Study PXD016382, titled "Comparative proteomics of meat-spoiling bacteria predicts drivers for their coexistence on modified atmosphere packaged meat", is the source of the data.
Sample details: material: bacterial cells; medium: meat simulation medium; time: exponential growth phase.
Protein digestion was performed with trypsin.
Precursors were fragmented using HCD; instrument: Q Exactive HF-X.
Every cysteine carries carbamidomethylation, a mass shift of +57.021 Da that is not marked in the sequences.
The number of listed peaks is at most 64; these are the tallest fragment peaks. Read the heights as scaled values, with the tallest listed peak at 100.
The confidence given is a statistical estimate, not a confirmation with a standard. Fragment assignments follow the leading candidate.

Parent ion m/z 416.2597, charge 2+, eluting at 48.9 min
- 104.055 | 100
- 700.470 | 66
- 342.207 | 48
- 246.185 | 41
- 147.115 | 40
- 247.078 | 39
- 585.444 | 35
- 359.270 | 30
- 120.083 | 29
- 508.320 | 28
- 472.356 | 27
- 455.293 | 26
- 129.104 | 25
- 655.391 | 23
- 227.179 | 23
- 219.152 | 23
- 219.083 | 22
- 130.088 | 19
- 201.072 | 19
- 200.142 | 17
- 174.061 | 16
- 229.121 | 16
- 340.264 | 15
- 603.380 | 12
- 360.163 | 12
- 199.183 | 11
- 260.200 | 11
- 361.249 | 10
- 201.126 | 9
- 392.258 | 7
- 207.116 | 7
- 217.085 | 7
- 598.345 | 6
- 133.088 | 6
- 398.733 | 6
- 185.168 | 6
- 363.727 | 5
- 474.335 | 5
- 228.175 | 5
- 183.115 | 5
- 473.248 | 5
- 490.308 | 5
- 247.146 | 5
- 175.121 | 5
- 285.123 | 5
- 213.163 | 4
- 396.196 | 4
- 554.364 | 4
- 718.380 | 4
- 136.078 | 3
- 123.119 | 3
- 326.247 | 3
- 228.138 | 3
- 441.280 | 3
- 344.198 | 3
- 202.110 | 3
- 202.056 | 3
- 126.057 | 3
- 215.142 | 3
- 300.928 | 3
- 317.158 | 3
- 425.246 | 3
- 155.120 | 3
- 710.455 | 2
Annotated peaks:
- y1, 147.115
- y2, 246.185
- y3, 359.270
- y4, 472.356
- y5, 585.444
- y6, 700.470
- b2, 247.078
- b3, 360.163
- b4, 473.248
- y1-H2O, 129.104
- y1-NH3, 130.088
- y2-H2O, 228.175
- a2, 219.083
- int(IV-CO), 185.168
- int(II-CO), 199.183
- int(DI-CO), 201.126
- int(IV), 213.163
- int(II), 227.179
- int(DI), 229.121
- int(IIV), 326.247
- int(III), 340.264
- int(DII), 342.207
- int(DIII), 455.293
- immonium M, 104.055
Ranked matches:
  MDIIIVK (confidence 99%)
PTMs: none | Molecular formula: C38H70N8O10S | Explained intensity: 67% | Bonds covered: 6 of 6 | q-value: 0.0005 | From protein: Glucosamine-6-phosphate deaminase (nagB, A0A2R7ZXV2) | Location: 1-7 | Species: Carnobacterium divergens